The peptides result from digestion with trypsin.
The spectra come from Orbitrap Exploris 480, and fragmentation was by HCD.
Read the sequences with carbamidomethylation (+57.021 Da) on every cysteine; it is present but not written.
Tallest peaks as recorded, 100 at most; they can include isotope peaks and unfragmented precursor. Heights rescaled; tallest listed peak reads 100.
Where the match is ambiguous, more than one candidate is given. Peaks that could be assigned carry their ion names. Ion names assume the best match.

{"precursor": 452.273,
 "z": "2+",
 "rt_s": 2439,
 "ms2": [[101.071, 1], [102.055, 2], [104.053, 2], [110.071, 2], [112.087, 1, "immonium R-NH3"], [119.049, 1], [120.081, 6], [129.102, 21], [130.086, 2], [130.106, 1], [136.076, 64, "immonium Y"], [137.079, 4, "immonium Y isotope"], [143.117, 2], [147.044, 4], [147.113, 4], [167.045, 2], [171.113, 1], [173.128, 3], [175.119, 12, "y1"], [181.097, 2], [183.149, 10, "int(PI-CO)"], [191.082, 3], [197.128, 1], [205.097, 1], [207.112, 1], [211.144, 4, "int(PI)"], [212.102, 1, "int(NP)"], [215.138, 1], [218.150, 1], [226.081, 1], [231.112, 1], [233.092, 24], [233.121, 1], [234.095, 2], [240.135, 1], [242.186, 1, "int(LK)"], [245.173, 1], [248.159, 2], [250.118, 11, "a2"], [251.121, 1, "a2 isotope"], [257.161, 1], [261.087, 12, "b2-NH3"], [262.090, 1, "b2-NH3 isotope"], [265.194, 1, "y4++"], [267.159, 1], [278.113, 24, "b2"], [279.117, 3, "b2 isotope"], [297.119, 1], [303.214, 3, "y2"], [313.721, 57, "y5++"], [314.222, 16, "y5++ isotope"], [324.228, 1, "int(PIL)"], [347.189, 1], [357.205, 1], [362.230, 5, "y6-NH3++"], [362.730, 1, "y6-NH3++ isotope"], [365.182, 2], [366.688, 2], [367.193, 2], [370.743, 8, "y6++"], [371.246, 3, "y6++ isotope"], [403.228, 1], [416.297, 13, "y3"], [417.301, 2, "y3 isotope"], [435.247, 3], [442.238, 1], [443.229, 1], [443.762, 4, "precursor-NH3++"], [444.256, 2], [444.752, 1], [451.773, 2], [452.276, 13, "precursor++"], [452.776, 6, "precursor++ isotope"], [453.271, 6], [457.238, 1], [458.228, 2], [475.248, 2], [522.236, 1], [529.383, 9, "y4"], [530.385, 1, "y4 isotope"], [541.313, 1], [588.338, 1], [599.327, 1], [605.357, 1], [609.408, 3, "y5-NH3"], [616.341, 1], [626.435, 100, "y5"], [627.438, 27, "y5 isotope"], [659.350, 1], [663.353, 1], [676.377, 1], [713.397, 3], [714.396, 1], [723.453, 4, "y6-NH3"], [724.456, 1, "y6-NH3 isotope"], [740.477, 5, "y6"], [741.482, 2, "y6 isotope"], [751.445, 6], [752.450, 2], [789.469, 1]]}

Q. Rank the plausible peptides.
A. YNPILKR
Confidence: 99%

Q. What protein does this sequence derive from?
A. Large ribosomal subunit protein bL33 (rpmG, Q8A9A0, Bacteroides thetaiotaomicron), residues 48 to 54 (shared; other genes: 1).

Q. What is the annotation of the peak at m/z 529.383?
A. The identity of the m/z 529.383 peak is y4: the last 4 residues (ILKR), charge 1+.